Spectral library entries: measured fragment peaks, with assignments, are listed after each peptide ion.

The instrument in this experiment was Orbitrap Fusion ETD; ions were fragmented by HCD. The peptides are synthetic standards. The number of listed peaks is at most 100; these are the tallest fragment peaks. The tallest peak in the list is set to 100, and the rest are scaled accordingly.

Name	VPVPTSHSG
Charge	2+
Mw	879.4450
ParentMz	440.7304
"MZ","Abundance","assignment"
"102.055","2",""
"110.072","10","imm(H)"
"120.081","3",""
"129.102","6",""
"136.076","6",""
"147.113","2",""
"155.082","2",""
"163.072","2","y2"
"169.134","47","a2"
"175.119","3",""
"178.208","1",""
"197.129","60","b2"
"225.099","2","int(SH)"
"226.153","1",""
"282.120","2","y3-H2O"
"284.129","2","y6-H2O++"
"293.135","16","y6++"
"296.197","6","b3"
"300.130","8","y3"
"345.701","2",""
"360.683","2",""
"369.152","2","y4-H2O"
"382.193","2","y8-H2O++"
"387.163","6","y4"
"391.196","12","y8++"
"395.204","3",""
"405.188","2",""
"423.198","7","int(PTSH)"
"429.285","2",""
"431.781","2",""
"446.237","2",""
"458.741","2",""
"488.208","4","y5"
"492.226","2",""
"498.197","2",""
"510.232","5","int(PTSHS)"
"522.269","2",""
"549.250","2",""
"566.279","2",""
"567.252","13","y6-H2O"
"583.296","2",""
"585.263","100","y6"
"666.320","2","y7-H2O"
"684.331","14","y7"
"720.357","2",""
"781.382","7","y8"
"782.399","3","y8 isotope"
//
Reliability: 0.99